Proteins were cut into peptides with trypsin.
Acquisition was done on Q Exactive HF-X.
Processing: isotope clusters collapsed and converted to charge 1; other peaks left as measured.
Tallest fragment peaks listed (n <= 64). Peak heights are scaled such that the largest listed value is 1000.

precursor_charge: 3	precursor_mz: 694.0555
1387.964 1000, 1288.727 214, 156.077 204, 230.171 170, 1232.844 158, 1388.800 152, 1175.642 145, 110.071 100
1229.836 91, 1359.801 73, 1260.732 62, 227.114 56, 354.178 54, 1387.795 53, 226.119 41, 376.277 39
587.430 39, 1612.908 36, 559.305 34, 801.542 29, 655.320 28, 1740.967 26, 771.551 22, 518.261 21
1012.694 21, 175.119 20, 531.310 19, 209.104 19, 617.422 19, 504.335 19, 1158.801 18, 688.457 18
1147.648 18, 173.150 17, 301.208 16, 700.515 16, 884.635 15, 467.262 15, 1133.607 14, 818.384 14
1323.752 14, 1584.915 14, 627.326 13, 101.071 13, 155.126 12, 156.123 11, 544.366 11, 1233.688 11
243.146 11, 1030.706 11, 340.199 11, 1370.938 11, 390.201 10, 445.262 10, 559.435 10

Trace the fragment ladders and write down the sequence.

Precursor m/z 694.0555 at 3+ works out to 2079.145 Da neutral mass.

From the C-terminus, the y series, with water plus one proton (19.018) as its origin:
y1 156.077: +137.059 = H
y2 227.114: +71.037 = A
y3 340.199: +113.085 = L/I
The whole peptide (MH+) lies 1739.95 above the last y ion, matching a stretch that the mass alone does not identify

b ladder (N-terminus first), start = proton (1.007):
b1 390.201: +389.194 = C(+57.02) with the terminal +229.16
b(n) 518.261: +128.060 = a gap that fits Q, or A + G (order open)
b(n) 655.320: +137.059 = H
b(n) 818.384: +163.064 = Y
b(n) 1175.642: +357.258 = K(+229.16)
b(n) 1288.727: +113.085 = L/I
b(n) 1387.795: +99.068 = V
b(n) 1612.908: +225.113 = a gap that fits P + Q (order open)
b(n) 1740.967: +128.059 = Q
What is left from the last b ion to MH+ less water: 321.17 = a stretch that the mass alone does not identify

Reading, N- to C-terminus: [TMT6plex]-C[Carbamidomethyl]<gap 128.060>HYK[TMT6plex]LV<gap 225.113>QLAH (unresolved stretches are given as masses). L is written for L/I.

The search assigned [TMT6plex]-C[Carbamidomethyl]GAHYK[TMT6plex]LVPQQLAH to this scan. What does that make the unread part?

128.060 Da is GA, whose residues add up to 128.059.
225.113 Da is PQ, whose residues add up to 225.111.
Its calculated mass is 2079.145 Da, and the precursor gives 2079.145.

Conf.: 99%
Peaks accounted for: [(1288.727, "b7+"), (156.077, "y1+"), (230.171, "whole tag"), (1175.642, "b6+"), (110.071, "imm. H"), (1359.801, "a8+"), (1260.732, "a7+"), (227.114, "y2+"), (354.178, "int. PQQ"), (1387.795, "b8+"), (226.119, "y4-NH3++"), (1612.908, "b10+"), (655.320, "b4+"), (1740.967, "b11+"), (518.261, "b3+"), (209.104, "y2-H2O+"), (1147.648, "a6+"), (467.262, "int. PQQL"), (818.384, "b5+"), (1584.915, "a10+"), (627.326, "a4+"), (101.071, "imm. Q"), (340.199, "y3+"), (390.201, "b1+")]